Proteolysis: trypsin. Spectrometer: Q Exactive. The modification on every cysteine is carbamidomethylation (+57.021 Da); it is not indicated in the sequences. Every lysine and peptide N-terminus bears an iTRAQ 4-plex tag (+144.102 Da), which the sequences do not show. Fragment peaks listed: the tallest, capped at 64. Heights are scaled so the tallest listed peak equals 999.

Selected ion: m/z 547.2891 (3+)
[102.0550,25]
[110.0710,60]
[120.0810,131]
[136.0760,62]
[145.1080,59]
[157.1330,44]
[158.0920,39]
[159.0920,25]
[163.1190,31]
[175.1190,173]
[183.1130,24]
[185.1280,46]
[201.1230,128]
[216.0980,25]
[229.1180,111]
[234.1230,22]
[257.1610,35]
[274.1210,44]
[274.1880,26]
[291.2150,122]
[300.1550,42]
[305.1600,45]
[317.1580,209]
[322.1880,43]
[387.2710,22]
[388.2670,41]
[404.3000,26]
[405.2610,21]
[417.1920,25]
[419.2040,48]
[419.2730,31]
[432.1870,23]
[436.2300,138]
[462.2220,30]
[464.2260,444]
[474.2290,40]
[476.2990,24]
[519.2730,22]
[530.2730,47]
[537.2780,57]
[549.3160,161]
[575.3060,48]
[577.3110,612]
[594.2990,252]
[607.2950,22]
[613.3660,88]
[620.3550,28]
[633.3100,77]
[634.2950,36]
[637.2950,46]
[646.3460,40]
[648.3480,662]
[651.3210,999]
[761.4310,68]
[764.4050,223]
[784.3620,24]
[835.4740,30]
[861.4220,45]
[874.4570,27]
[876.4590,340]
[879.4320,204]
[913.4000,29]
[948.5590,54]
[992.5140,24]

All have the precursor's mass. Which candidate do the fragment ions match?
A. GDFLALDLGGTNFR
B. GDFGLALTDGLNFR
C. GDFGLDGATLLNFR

A - GDFLALDLGGTNFR. The b and y ion matches total 15 for A, 6 for B and 6 for C.

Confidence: firm
Peak identities:
651.3210	y6
648.3480	b5
577.3110	b4
464.2260	b3
876.4590	b7
594.2990	y5
764.4050	y7
317.1580	b2
879.4320	y8
175.1190	y1
549.3160	a4
436.2300	y3
120.0810	immonium F
201.1230	int LD-CO
229.1180	int LD
633.3100	y6-H2O
761.4310	b6
145.1080	cleaved tag
537.2780	y4
419.2040	y3-NH3
185.1280	int LA
861.4220	y8-H2O
305.1600	y2-NH3
157.1330	int LA-CO
322.1880	y2
300.1550	int ALD
158.0920	y1-NH3
634.2950	y6-NH3
620.3550	a5
216.0980	int TN
992.5140	y9
519.2730	y4-H2O